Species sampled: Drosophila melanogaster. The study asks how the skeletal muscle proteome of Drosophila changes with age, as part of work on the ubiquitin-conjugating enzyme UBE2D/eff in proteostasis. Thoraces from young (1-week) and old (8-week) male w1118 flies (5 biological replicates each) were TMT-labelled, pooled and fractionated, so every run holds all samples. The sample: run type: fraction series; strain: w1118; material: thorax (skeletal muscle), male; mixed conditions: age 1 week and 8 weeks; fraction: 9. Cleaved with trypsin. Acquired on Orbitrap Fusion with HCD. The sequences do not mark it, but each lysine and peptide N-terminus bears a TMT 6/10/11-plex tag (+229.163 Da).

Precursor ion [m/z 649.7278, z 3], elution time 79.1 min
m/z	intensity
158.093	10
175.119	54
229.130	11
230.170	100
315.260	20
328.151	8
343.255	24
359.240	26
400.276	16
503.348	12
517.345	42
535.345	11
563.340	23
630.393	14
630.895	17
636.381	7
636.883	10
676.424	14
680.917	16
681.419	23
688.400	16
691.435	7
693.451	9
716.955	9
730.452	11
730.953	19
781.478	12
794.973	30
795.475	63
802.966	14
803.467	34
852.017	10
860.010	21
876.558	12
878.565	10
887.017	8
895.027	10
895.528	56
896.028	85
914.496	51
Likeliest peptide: LGYLKPETVEIAR
Posterior probability: 99%
PTMs: only the fixed ones
Formula: C84[13C]8H153N19[15N]2O24
Calculated monoisotopic mass: 1946.1606 Da
Intensity explained: 63%
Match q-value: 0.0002
Protein match: MIP26555p1 (Dmel\CG5958, Q9VM12)
Residues the ladder does not order: P6-E7, I11-A12
Assignments:
175.12,y1
359.24,y3
688.40,y6
914.50,y8
636.38,y9++
802.97,y12++
343.26,b1
400.28,b2
563.34,b3
676.42,b4
517.35,b5++
630.39,b7++
680.92,b8++
730.45,b9++
794.97,b10++
158.09,y1-NH3
229.13,y2-NH3
315.26,a1
535.35,a3
328.15,int. PET
691.44,int. GYLK
230.17,tag ion
630.90,b7++ isotope
636.88,y9++ isotope
681.42,b8++ isotope
730.95,b9++ isotope